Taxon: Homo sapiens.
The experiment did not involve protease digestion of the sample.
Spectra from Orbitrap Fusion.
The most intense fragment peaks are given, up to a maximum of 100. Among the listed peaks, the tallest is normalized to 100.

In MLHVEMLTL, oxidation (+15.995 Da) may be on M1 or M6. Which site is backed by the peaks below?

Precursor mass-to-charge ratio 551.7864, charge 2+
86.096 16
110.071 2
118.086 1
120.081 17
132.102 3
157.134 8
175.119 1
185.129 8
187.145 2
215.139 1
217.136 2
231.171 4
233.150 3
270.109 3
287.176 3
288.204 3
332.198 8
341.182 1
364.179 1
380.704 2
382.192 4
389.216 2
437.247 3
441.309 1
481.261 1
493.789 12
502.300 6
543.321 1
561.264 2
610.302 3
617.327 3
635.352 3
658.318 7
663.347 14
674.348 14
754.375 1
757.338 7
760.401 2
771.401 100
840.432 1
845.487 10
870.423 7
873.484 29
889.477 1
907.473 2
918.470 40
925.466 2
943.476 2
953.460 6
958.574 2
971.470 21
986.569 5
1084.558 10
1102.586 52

Assigned site M6: MLHVEM[Oxidation]LTL. Take b3 at 382.192, b4 at 481.261 and b5 at 610.302: this evidence fits M6 and not M1.

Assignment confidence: firm
Annotated peaks: 132.102 (y1); 233.150 (y2); 382.192 (b3); 481.261 (b4); 610.302 (b5); 757.338 (b6); 870.423 (b7); 971.470 (b8); 215.139 (y2-H2O); 840.432 (y7-H2O); 364.179 (b3-H2O); 907.473 (b8-CH4SO); 953.460 (b8-H2O); 217.136 (a2); 943.476 (a8); 86.096 (imm. L/I); 110.071 (imm. H)
Looks chimeric with: ALFPGDVDRL/2 at m/z 551.80, with 185.129 (b2); 288.204 (y2); 332.198 (b3); 502.300 (y4); 617.327 (y5); 674.348 (y6); 771.401 (y7); 918.470 (y8)